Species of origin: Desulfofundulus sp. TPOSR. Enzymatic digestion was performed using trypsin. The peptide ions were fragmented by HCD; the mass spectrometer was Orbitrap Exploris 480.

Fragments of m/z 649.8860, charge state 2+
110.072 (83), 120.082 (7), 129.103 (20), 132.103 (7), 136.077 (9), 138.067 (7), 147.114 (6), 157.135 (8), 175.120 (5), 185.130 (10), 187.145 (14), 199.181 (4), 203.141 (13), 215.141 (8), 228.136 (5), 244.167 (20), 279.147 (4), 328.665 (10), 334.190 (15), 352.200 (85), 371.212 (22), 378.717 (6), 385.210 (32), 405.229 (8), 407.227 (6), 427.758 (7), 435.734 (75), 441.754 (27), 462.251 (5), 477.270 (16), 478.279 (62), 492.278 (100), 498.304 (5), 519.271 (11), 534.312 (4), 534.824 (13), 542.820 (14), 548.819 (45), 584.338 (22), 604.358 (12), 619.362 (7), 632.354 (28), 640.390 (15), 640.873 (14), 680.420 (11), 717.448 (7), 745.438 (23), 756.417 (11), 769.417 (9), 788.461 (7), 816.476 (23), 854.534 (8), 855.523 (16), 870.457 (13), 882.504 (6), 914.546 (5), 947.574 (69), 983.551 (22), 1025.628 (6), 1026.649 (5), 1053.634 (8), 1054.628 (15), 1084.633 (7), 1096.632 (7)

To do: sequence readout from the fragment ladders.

Given a precursor m/z of 649.8860 and a charge of 2+, the neutral mass equals 1297.757 Da.

y ladder as read from the C-terminus, with water plus a proton (19.018) as the base:
y1 132.103: +113.085 = L/I
y2 203.141: +71.038 = A
y ion 680.420: +477.279 = a stretch of undetermined residues
y ion 947.574: +267.154 = a stretch of undetermined residues
y ion 1084.633: +137.059 = H
Step from the last y ion to MH+: 214.13 = tentatively L/I + T, order unknown

The b series is read from the N-terminus and starts from a proton (1.007):
b2 215.141: +214.134 = tentatively L/I + T, order unknown
b3 352.200: +137.059 = H
b ion 619.362: +267.162 = a stretch of undetermined residues
b ion 756.417: +137.055 = H
b ion 870.457: +114.040 = possibly N, or G + G
b ion 983.551: +113.094 = L/I
b ion 1096.632: +113.081 = L/I
Subtracting water and the last b ion from MH+: 184.12 = tentatively A + L/I, order unknown

Partial sequence: {214.134}H{267.162}H{114.040}LLAL. Any L could be I.

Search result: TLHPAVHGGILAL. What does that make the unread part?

214.134: TL, 214.132 by calculation
267.162: PAV, 267.158 by calculation
114.040: GG, 114.043 by calculation
Peptide mass: 1297.751 Da (calculated).

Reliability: 0.99
Peak assignments:
110.072	Imm-H
132.103	y1
185.130	y2-H2O
187.145	a2
203.141	y2
215.141	b2
228.136	internal-GGI
334.190	b3-H2O
352.200	b3
378.717	b7(2+)
405.229	internal-HPAV
407.227	b8(2+)
435.734	b9(2+)
462.251	internal-PAVHG
492.278	b10(2+)
519.271	internal-PAVHGG
542.820	y11(2+)
548.819	b11(2+)
584.338	b12(2+)
619.362	b6
640.873	parent-H2O(2+)
680.420	y7
756.417	b7
870.457	b9
947.574	y10
983.551	b10
1084.633	y11
1096.632	b11